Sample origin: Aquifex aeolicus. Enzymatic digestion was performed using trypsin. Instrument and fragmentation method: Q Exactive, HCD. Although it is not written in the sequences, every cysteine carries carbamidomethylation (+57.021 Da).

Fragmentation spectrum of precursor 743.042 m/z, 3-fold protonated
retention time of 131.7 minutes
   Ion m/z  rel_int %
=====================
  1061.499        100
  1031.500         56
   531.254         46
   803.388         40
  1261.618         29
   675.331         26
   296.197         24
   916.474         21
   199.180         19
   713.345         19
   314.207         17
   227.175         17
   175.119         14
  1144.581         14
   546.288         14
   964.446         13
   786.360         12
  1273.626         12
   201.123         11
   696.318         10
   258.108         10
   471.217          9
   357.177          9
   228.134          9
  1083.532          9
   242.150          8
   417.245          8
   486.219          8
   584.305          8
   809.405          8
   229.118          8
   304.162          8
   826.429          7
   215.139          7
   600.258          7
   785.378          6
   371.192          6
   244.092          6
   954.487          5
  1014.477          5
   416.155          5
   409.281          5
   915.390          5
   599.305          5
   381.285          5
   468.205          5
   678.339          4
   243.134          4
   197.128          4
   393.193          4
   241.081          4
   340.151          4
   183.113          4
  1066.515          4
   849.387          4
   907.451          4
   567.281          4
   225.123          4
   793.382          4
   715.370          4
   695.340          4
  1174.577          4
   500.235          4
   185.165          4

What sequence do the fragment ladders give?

Precursor record: m/z 743.042 | charge 3+ | neutral mass 2226.104 Da.

In the y series, reading runs from the C-terminus and begins at water plus a proton (19.018):
y1 175.119: +156.101 = R
y2 304.162: +129.043 = E
y3 417.245: +113.083 = L/I
y4 546.288: +129.043 = E
y5 675.331: +129.043 = E
y6 803.388: +128.057 = Q
y7 916.474: +113.086 = L/I
y8 1031.500: +115.026 = D
y9 1144.581: +113.081 = L/I
y10 1273.626: +129.045 = E
Mass difference, last y ion to MH+: 953.49 = a stretch that the mass alone does not identify

For the b series, read from the N-terminus and start from a proton (1.007):
b2 228.134: +227.127 = a gap, perhaps A + R, or L/I + N, or Q + V
b3 357.177: +129.043 = E
b4 471.217: +114.040 = N
b5 584.305: +113.088 = L/I
b6 713.345: +129.040 = E
b7 826.429: +113.084 = L/I
b8 954.487: +128.058 = Q
b9 1083.532: +129.045 = E

Partial sequence: <gap 227.127>ENLELQELDLQEELER. L stands for leucine or isoleucine, which have the same mass.

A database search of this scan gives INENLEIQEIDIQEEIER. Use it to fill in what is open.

- IN: calculated 227.127, observed 227.127
Its calculated mass is 2226.102 Da, and the precursor gives 2226.104.

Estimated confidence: 99%
Annotation: 175.119: y1+ | 201.123: ID-CO internal | 215.139: LE-CO internal | 225.123: LE-H2O internal | 228.134: b2+ | 229.118: ID internal | 242.150: IQ internal | 243.134: LE internal | 244.092: NE internal | 258.108: QE internal | 304.162: y2+ | 340.151: b3-NH3+ | 357.177: b3+ | 371.192: EIQ internal | 393.193: y6-H2O++ | 417.245: y3+ | 471.217: b4+ | 486.219: ENLE internal | 500.235: EIQE internal | 546.288: y4+ | 567.281: b5-NH3+ | 584.305: b5+ | 675.331: y5+ | 695.340: b6-H2O+ | 696.318: b6-NH3+ | 713.345: b6+ | 785.378: y6-H2O+ | 786.360: y6-NH3+ | 803.388: y6+ | 809.405: b7-NH3+ | 826.429: b7+ | 916.474: y7+ | 954.487: b8+ | 1014.477: y8-NH3+ | 1031.500: y8+ | 1083.532: b9+ | 1144.581: y9+ | 1273.626: y10+